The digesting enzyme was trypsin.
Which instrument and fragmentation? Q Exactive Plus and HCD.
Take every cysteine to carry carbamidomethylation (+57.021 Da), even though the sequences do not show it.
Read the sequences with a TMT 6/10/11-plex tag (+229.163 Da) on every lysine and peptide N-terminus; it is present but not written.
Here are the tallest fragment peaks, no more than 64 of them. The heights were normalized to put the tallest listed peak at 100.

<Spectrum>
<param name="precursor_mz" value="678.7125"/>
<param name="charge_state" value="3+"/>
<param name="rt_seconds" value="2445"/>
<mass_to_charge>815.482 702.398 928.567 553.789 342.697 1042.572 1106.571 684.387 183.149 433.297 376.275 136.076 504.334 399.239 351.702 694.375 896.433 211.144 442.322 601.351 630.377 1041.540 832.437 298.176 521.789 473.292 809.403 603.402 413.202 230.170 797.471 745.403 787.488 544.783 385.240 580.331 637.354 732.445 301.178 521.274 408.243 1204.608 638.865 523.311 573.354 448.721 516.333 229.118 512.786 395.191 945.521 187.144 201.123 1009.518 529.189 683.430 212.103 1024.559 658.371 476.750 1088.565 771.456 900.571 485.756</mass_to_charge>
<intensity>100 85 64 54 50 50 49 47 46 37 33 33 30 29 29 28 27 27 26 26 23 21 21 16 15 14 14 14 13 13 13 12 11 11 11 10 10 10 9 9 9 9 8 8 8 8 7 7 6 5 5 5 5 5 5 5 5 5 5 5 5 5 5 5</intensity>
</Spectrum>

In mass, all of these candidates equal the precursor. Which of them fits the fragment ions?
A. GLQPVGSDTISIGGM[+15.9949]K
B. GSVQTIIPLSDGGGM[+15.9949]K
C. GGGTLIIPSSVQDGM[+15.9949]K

GSVQTIIPLSDGGGM[+15.9949]K, option B.

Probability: 90%
Fragment assignments: 183.15 is internal-IP-CO, 201.12 is internal-LS, 211.14 is internal-IP, 230.17 is intact tag, 298.18 is internal-PLS, 376.28 is y1, 413.20 is internal-PLSD, 448.72 is y7^2+, 473.29 is b3, 516.33 is y3-CH4SO, 521.79 is y9-CH4SO^2+, 523.31 is y2, 544.78 is y9-H2O^2+, 553.79 is y9^2+, 573.35 is a4, 580.33 is y3, 601.35 is b4, 630.38 is y5-CH4SO, 637.35 is y4, 684.39 is b5-H2O, 694.38 is y5, 702.40 is b5, 745.40 is y6-CH4SO, 787.49 is a6, 797.47 is b6-H2O, 809.40 is y6, 815.48 is b6, 832.44 is y7-CH4SO, 896.43 is y7, 900.57 is a7, 928.57 is b7, 945.52 is y8-CH4SO, 1009.52 is y8, 1042.57 is y9-CH4SO, 1088.57 is y9-H2O, 1106.57 is y9